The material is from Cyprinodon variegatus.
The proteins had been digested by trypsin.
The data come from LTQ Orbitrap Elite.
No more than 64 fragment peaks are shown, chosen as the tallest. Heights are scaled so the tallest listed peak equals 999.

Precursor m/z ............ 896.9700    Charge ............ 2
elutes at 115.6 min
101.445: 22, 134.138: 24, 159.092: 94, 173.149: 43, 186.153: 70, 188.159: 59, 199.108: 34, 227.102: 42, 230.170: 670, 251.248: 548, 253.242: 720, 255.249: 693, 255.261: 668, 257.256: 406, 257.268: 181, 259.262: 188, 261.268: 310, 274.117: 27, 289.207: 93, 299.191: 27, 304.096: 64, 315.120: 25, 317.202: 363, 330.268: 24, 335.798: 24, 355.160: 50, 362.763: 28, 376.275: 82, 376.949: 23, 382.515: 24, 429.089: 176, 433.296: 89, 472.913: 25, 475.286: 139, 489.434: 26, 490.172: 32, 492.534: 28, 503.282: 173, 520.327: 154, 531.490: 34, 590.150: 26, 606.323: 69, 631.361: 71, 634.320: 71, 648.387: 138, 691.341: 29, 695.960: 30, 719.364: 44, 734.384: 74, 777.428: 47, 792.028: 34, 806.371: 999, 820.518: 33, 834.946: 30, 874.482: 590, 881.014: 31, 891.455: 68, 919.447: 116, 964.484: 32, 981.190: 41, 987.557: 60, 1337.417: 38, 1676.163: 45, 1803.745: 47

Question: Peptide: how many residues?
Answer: Its length is 12 residues.

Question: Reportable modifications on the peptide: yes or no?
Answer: Yes: a TMT 6/10/11-plex tag on the N-terminus and a TMT 6/10/11-plex tag on K12.

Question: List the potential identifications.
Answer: (tmt)-SWMGDIPEQSGK(tmt)
Posterior probability: 99%

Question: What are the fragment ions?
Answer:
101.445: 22 unknown, 134.138: 24 unknown, 159.092: 94 Imm-W, 173.149: 43 unknown, 186.153: 70 unknown, 188.159: 59 unknown, 199.108: 34 unknown, 227.102: 42 unknown, 230.170: 670 whole tag, 251.248: 548 unknown, 253.242: 720 unknown, 255.249: 693 unknown, 255.261: 668 unknown, 257.256: 406 unknown, 257.268: 181 unknown, 259.262: 188 unknown, 261.268: 310 unknown, 274.117: 27 unknown, 289.207: 93 a1, 299.191: 27 unknown, 304.096: 64 int(MGD), 315.120: 25 unknown, 317.202: 363 b1, 330.268: 24 unknown, 335.798: 24 unknown, 355.160: 50 int(PEQ), 362.763: 28 unknown, 376.275: 82 y1, 376.949: 23 unknown, 382.515: 24 unknown, 429.089: 176 unknown, 433.296: 89 y2, 472.913: 25 unknown, 475.286: 139 a2, 489.434: 26 unknown, 490.172: 32 int(WMGD), 492.534: 28 unknown, 503.282: 173 b2, 520.327: 154 y3, 531.490: 34 unknown, 590.150: 26 unknown, 606.323: 69 a3, 631.361: 71 y4-NH3, 634.320: 71 b3, 648.387: 138 y4, 691.341: 29 b4, 695.960: 30 unknown, 719.364: 44 unknown, 734.384: 74 unknown, 777.428: 47 y5, 792.028: 34 unknown, 806.371: 999 b5, 820.518: 33 unknown, 834.946: 30 unknown, 874.482: 590 y6, 881.014: 31 unknown, 891.455: 68 a6, 919.447: 116 b6, 964.484: 32 unknown, 981.190: 41 unknown, 987.557: 60 y7, 1337.417: 38 unknown, 1676.163: 45 unknown, 1803.745: 47 unknown